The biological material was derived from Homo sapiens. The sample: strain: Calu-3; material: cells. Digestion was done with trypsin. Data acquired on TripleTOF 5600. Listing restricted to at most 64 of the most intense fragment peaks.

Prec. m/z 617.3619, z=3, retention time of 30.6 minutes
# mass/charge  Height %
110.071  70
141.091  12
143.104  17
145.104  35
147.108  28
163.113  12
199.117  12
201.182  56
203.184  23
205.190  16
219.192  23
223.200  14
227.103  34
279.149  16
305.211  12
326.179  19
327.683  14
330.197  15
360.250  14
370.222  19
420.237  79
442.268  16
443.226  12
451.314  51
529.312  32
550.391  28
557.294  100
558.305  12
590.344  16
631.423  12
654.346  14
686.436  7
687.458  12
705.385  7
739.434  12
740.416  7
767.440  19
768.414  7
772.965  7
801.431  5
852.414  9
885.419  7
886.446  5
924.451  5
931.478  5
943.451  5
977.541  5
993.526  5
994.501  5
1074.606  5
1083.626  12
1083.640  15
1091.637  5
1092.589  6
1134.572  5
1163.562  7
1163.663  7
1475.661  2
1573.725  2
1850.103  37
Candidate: (itraq8)-DHPLPEVAHVK(itraq8)
Conf.: 99%
Modified residues: an iTRAQ 8-plex tag on the N-terminus and an iTRAQ 8-plex tag on K11; Elemental formula: C70[13C]14H136N22[15N]2O22; Calculated mass: 1849.0671 Da; Precursor error: -1.8 ppm; Matched intensity: 46%; Cleavages seen: 8 of 10; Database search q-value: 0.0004; Protein: Cytochrome c oxidase subunit 4 isoform 1, mitochondrial (COX4I1, P13073); Location: 43-53; Species: Homo sapiens; Order not fixed by the main ion series: P5-E6, A8-H9
Peak assignments:
m/z 110.071: H immonium
m/z 227.103: internal PE
m/z 279.149: b2(2+)
m/z 305.211: cleaved tag
m/z 327.683: b3(2+)
m/z 420.237: b1
m/z 451.314: y1
m/z 550.391: y2
m/z 557.294: b2
m/z 590.344: y8-NH3(2+)
m/z 654.346: b3
m/z 739.434: a4
m/z 767.440: b4
m/z 993.526: b6
m/z 1083.640: y7
m/z 1092.589: b7